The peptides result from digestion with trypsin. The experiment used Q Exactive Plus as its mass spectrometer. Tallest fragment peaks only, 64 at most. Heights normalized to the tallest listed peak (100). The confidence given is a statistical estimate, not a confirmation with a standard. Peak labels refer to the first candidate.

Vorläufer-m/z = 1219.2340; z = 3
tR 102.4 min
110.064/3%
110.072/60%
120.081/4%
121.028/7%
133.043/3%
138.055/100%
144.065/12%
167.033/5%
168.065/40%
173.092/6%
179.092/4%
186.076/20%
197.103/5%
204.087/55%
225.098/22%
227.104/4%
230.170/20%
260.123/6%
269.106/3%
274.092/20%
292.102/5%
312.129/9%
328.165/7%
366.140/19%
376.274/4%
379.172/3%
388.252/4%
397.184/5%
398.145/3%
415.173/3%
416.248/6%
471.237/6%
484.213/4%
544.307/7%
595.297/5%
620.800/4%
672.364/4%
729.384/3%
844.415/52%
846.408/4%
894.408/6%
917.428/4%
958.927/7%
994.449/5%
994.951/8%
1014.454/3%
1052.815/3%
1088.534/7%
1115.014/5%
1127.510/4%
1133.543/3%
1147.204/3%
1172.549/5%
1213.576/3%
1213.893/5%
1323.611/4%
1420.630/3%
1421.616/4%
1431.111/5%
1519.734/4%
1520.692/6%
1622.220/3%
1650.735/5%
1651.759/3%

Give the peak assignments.
* 110.072 = imm H
* 844.415 = b5
* 230.170 = cleaved tag
* 312.129 = SHS internal
* 994.951 = y18-NH3++
* 544.307 = b2
* 1088.534 = b7
* 958.927 = b14++
* 173.092 = y2
* 260.123 = y3
* 416.248 = b1
* 894.408 = b13++
* 1650.735 = b12
* 397.184 = y4
* 1172.549 = b8-NH3
* 994.449 = b15++
* 1115.014 = b17++
* 1421.616 = b22-NH3++
* 1519.734 = b11
* 672.364 = b3
* 388.252 = a1
* 120.081 = imm F
* 484.213 = y5
* 729.384 = b4
* 379.172 = y4-H2O
* 133.043 = imm C(cam)
* 1651.759 = y15-NH3
* 398.145 = MHE internal
* 1420.630 = b10
* 415.173 = NHY internal

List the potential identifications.
[+229.1629]-WQQGDPFTC[+57.0215]AVMHEALQNHYTDLSLSHSPG
Reliability: 0.99

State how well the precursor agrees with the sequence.
We calculate m/z 1219.2347, so the error is -0.6 ppm.

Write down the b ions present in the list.
b1, b2, b3, b4, b5, b7, b10, b11, b12, b13, b14, b15 and b17.

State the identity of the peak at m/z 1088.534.
m/z: 1088.534 | Ion: b7 | Description: the first 7 residues (WQQGDPF), charge 1+

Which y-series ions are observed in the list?
y2, y3, y4 and y5.